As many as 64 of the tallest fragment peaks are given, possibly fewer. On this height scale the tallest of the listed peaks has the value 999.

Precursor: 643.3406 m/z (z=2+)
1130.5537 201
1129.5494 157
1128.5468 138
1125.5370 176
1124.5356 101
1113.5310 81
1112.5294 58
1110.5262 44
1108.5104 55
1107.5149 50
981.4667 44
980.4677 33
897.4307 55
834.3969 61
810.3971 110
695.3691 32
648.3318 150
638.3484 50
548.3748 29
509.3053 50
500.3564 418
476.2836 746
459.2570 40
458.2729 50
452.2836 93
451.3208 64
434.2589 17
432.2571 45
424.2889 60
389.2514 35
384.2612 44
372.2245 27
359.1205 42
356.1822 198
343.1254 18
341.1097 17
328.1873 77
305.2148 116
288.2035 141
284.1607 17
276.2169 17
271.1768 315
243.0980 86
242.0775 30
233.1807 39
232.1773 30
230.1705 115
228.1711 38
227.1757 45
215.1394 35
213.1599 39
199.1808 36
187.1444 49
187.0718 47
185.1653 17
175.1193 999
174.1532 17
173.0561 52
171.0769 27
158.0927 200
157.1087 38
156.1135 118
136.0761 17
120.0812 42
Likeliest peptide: (tmtpro)-FGEGDSTIR - 99%
PTMs: a TMTpro tag on the N-terminus; Chemical formula: C49[13C]7H89N13[15N]2O19; Matched intensity: 57%; Backbone bonds with an ion: 8 of 8; Measured neutral mass: 1284.667 Da; Order not shown by the fragments: none
Fragment matches: 120.08 (immonium F); 157.11 (y1-H2O); 158.09 (y1-NH3); 173.06 (int. GD); 175.12 (y1); 187.07 (int. GE); 187.14 (int. TI-CO); 215.14 (int. TI); 271.18 (y2-NH3); 288.20 (y2); 305.21 (intact tag); 359.12 (int. GEGD); 372.22 (y3-NH3); 389.25 (y3); 424.29 (a1); 452.28 (b1); 458.27 (y4-H2O); 459.26 (y4-NH3); 476.28 (y4); 509.31 (b2); 638.35 (b3); 648.33 (y6); 695.37 (b4); 810.40 (b5); 834.40 (y8); 897.43 (b6); 980.47 (b7-H2O)

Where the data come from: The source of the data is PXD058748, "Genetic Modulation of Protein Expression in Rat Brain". Organism: Rattus norvegicus. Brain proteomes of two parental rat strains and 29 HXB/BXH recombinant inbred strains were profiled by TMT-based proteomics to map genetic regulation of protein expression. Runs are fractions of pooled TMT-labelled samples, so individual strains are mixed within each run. Sample details: material: whole brain. The proteins were cleaved with trypsin. Precursors were fragmented using HCD; instrument: Orbitrap Fusion.